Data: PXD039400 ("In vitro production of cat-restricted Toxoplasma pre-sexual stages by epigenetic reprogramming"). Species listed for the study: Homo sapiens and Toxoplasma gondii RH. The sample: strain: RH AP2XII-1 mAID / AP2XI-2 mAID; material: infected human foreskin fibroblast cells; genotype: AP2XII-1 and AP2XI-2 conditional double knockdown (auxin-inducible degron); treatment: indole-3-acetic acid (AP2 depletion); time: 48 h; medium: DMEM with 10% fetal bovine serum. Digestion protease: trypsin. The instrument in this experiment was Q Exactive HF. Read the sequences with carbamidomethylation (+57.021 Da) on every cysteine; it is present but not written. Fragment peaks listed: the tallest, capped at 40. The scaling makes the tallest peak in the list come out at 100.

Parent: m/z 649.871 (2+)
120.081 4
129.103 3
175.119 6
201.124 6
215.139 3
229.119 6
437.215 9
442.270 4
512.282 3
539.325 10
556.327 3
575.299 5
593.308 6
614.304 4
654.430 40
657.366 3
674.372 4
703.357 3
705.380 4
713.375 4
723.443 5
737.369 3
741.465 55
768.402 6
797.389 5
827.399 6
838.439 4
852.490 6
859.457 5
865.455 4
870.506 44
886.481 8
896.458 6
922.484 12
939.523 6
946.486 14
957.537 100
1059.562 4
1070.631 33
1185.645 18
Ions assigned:
  175.12 y(1)
  654.43 y(6)
  741.47 y(7)
  870.51 y(8)
  957.54 y(9)
  1070.63 y(10)
  1185.65 y(11)
  229.12 b(2)
  852.49 y(8)-18
  939.52 y(9)-18
  201.12 a(2)
Peptide: LDLSESPVAIVR [0.99]
Calculated mass: 1297.7242 Da; Share of listed intensity explained: 67%; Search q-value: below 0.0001; Protein match: Cysteine repeat modular protein B (TGRH88_015880, A0A7J6KC99); Location: 2950-2961; Organism: Toxoplasma gondii; Order taken from the database: P7-V11
Further peaks fit a co-eluting peptide: YKGQHVPGSPFQFTVGPLGEGGAHK, charge 4, m/z 649.59; its peaks: b(5) 614.30, b(6) 713.38, y(8) 768.40, y(9) 865.46